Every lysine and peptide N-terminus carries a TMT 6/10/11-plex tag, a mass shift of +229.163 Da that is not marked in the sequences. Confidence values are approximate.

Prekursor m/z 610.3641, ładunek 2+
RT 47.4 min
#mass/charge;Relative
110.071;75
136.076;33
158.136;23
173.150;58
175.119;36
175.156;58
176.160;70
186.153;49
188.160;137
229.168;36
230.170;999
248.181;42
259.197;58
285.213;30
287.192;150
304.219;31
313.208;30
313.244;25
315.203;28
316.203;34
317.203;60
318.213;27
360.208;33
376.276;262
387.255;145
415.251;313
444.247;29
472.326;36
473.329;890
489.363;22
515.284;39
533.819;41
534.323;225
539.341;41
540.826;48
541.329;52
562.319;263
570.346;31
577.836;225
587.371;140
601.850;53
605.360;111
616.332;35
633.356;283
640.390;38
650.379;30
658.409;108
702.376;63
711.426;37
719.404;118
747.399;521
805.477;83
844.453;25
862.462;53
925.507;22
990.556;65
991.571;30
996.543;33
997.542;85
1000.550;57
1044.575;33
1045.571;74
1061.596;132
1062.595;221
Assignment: GQFANPK
How sure: 0.99
Modifications: only the fixed ones | Molecular formula: C50[13C]8H92N12[15N]2O14 | Monoisotopic mass: 1218.7127 Da | Matched intensity: 67% | Backbone bonds with an ion: 6 of 6 | Protein match: Trafficking protein particle complex subunit 9 (TRAPPC9, Q96Q05) | Residues whose order the peaks leave open: none
Fragment assignments: whole tag 230.170, y2 473.329, b5 747.399, b2 415.251, b4 633.356, b3 562.319, y1 376.276, a3 534.323, b1 287.192, a2 387.255, y3 587.371, a5 719.404, a4 605.360, y4 658.409, y5 805.477, a1 259.197, prec-NH3 2+ 601.850, b4-NH3 616.332, y3-NH3 570.346, b6 844.453

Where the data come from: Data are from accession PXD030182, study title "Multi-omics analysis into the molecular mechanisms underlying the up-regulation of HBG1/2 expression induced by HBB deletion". The sample was taken from Homo sapiens. Conditions of this sample: strain: HUDEP2; material: cells; mixed conditions: wild type and HBB knockout. The protease here was trypsin. Spectra were acquired by HCD fragmentation; the instrument was LTQ Orbitrap.